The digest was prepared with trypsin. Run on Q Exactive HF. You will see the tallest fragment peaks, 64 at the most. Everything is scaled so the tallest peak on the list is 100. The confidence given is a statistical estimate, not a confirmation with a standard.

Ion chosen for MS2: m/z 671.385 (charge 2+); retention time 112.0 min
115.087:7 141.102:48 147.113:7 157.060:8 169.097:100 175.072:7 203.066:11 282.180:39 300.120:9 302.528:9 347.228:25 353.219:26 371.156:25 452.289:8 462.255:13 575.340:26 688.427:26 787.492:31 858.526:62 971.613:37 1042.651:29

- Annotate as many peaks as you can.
    147.11 y1 +K
  347.23 y3 +SL
  462.26 y4 +D
  575.34 y5 +L
  688.43 y6 +L
  787.49 y7 +V
  858.53 y8 +A
  971.61 y9 +L
  1042.65 y10 +A
  203.07 b2 +SD
  300.12 b3 +P
  371.16 b4 +A
  175.07 a2
  141.10 internal PA-CO
  169.10 internal PA
  282.18 internal PAL
  353.22 internal PALA
  452.29 internal PALAV

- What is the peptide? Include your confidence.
  SDPALAVLLDSLK (99%)